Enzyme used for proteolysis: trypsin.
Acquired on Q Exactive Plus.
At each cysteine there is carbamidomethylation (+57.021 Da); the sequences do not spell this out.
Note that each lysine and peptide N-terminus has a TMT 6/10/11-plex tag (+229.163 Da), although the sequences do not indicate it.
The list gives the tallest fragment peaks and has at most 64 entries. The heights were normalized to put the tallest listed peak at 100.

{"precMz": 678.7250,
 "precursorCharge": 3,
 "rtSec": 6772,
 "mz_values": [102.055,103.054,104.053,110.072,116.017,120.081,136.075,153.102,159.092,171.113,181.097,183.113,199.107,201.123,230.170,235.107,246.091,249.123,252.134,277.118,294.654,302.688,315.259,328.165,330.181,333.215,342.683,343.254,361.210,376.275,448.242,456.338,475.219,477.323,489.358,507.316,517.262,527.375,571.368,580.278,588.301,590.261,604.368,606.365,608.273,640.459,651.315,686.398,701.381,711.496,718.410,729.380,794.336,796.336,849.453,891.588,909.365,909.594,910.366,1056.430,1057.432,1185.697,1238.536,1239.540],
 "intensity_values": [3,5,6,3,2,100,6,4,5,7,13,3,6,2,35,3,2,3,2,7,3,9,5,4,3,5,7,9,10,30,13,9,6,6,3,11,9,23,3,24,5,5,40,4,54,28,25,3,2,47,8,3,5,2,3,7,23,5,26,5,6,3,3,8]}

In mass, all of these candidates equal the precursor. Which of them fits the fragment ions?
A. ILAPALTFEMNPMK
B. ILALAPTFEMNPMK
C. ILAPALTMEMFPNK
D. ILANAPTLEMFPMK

B: ILALAPTFEMNPMK.

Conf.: 0.99
Labelled peaks: 376.275 = y(1); 507.316 = y(2); 604.368 = y(3); 302.688 = y(3) 2+; 718.410 = y(4); 849.453 = y(5); 343.254 = b(1); 456.338 = b(2); 527.375 = b(3); 640.459 = b(4); 711.496 = b(5); 909.594 = b(7); 1185.697 = b(9); 701.381 = y(4)-NH3; 891.588 = b(7)-H2O; 315.259 = a(1); 171.113 = internal-PT-CO; 181.097 = internal-PT-H2O; 199.107 = internal-PT; 246.091 = internal-MN; 249.123 = internal-TF; 277.118 = internal-FE; 475.219 = internal-PTFE; 102.055 = immonium E; 104.053 = immonium M; 120.081 = immonium F; 230.170 = cleaved tag